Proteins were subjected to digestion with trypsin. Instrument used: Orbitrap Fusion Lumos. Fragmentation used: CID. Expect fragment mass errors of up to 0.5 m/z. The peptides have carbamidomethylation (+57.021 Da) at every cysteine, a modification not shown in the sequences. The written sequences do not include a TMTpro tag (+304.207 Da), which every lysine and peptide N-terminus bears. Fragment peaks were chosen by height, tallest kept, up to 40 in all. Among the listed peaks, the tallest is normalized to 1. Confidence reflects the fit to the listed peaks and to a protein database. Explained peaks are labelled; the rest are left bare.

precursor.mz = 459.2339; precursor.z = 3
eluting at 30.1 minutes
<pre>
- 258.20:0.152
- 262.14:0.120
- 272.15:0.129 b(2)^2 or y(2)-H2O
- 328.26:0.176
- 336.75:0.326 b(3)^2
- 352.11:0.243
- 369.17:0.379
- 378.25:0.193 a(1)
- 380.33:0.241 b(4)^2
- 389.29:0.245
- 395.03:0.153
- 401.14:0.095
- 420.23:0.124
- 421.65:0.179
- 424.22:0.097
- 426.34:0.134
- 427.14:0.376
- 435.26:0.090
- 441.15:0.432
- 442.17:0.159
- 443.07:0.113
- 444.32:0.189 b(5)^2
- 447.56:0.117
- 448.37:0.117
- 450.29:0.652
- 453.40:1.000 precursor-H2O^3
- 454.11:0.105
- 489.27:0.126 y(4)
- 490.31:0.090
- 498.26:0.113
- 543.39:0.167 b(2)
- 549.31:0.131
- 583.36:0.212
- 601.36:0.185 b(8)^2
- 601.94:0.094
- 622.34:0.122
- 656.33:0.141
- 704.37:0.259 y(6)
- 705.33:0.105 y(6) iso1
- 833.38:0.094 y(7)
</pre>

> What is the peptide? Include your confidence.
1. THESQAQDR, probability 98%

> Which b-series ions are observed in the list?
b2, b3, b4, b5 and b8.